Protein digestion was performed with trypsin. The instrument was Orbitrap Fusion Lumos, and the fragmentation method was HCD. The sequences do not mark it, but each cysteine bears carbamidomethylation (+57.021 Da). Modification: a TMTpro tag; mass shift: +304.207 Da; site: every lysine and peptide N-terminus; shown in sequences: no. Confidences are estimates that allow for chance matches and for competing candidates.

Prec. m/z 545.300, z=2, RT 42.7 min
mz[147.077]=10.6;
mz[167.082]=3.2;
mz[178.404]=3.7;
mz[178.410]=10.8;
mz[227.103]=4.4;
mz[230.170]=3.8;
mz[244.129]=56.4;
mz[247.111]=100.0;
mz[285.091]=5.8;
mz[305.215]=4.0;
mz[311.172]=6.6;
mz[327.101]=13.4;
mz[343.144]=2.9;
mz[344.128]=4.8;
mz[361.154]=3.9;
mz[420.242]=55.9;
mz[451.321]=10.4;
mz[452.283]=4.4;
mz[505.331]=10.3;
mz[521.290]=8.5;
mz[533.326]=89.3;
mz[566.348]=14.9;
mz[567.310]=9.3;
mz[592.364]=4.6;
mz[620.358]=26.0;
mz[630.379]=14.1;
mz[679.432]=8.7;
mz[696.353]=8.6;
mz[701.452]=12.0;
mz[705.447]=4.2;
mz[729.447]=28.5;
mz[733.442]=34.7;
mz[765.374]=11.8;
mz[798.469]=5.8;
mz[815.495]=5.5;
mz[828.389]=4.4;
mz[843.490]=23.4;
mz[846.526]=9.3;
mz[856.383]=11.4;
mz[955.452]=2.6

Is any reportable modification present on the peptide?
None to report.

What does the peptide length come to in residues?
7 residues long.

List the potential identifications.
DIPVNPM
Confidence in the match: probable, 95%
Lower-ranked matches: nothing close

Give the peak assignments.
y2 = 247.111, y3 = 361.154, b1 = 420.242, b2 = 533.326, b3 = 630.379, b4 = 729.447, b5 = 843.490, y3-H2O = 343.144, y3-NH3 = 344.128, a2 = 505.331, a4 = 701.452, a5 = 815.495, int PVN = 311.172, tag ion = 305.215

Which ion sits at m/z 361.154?
m/z 361.154 corresponds to y3, i.e. the last 3 residues (NPM), charge 1+.

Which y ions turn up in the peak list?
y2 and y3.

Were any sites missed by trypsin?
Missed cleavages: none.